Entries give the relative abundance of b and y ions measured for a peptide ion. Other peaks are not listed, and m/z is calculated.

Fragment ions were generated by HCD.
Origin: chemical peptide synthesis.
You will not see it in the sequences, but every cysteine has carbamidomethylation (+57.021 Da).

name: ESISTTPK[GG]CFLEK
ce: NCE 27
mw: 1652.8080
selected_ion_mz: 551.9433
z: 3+
msms:
  147.113: 4.0  # y1
  217.082: 4.0  # b2
  389.239: 2.0  # y3
  469.742: 3.0  # y6²⁺
  518.268: 100.0  # y7²⁺
  536.308: 4.0  # y4
  568.792: 31.0  # y8²⁺
  619.316: 9.0  # y9²⁺
  662.832: 30.0  # y10²⁺
  696.339: 12.0  # y5
  719.374: 5.0  # y11²⁺
  762.890: 2.0  # y12²⁺
  938.476: 3.0  # y6
  1035.529: 20.0  # y7
  1136.577: 3.0  # y8

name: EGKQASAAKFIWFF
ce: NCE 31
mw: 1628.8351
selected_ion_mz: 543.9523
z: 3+
msms:
  166.086: 100.0  # y1
  313.155: 34.0  # y2
  315.166: 3.0  # b3
  443.225: 5.0  # b4
  509.769: 6.0  # b10²⁺
  514.262: 7.0  # b5
  566.311: 10.0  # b11²⁺
  594.316: 6.0  # y10²⁺
  601.294: 3.0  # b6
  659.351: 14.0  # b12²⁺
  672.331: 5.0  # b7
  722.393: 4.0  # y12²⁺
  732.885: 7.0  # b13²⁺
  743.368: 7.0  # b8
  871.463: 4.0  # b9
  958.519: 1.0  # y7
  1018.532: 3.0  # b10
  1131.616: 3.0  # b11

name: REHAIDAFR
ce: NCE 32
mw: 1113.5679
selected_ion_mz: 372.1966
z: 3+
msms:
  175.119: 36.0  # y1
  212.109: 50.0  # b3²⁺
  247.627: 8.0  # b4²⁺
  286.151: 40.0  # b2
  322.187: 9.0  # y2
  361.683: 6.0  # b6²⁺
  393.224: 65.0  # y3
  423.210: 100.0  # b3
  494.247: 50.0  # b4
  508.251: 97.0  # y4
  621.336: 28.0  # y5
  692.373: 14.0  # y6